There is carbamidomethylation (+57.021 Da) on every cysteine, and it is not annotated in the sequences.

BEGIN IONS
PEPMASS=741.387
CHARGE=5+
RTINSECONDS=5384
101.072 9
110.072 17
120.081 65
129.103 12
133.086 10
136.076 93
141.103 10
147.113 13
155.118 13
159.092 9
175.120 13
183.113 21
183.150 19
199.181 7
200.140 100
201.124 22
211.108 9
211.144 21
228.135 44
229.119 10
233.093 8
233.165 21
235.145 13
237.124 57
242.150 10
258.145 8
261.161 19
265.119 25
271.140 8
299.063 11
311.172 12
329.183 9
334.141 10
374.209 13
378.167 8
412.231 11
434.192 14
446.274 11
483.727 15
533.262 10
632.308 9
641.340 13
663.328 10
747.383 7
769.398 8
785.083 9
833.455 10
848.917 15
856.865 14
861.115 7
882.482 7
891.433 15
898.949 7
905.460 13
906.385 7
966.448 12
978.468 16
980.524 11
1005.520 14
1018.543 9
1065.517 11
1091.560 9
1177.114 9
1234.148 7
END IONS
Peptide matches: {"NLTYSAPLYVDITK[+114.0429]TVIK[+114.0429]EGEEQLQTQHQK": 0.35}
Matched peaks: y1 147.113 | y3 412.231 | y5 641.340 | y6 769.398 | y7 882.482 | y11²⁺ 663.328 | y13²⁺ 848.917 | y14²⁺ 905.460 | y16²⁺ 1005.520 | y18²⁺ 1177.114 | y18³⁺ 785.083 | y20³⁺ 861.115 | y24³⁺ 1018.543 | b2 228.135 | b3 329.183 | y1-H2O 129.103 | y2-NH3 258.145 | b2-NH3 211.108 | b3-H2O 311.172 | b6-H2O 632.308 | a2 200.140 | int TV-H2O 183.113 | int PL-CO 183.150 | int TV 201.124 | int PL 211.144 | int DI 229.119 | int TY-CO 237.124 | int QL 242.150 | int TY 265.119 | int PLY 374.209 | int YVD 378.167 | Q immonium 101.072 | H immonium 110.072 | Y immonium 136.076

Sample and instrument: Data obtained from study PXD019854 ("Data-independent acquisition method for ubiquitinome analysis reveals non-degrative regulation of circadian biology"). The biological material was derived from Homo sapiens. The sample: strain: U2OS; material: cells; treatment: MG132 (proteasome inhibitor); dose: 10 µM; time: 4 h; medium: DMEM with 10% fetal bovine serum; extract: diGly (K-ε-GG) antibody enrichment; fraction: pool P1. Proteins were cut into peptides with trypsin. Mass spectrometer Q Exactive, fragmentation HCD.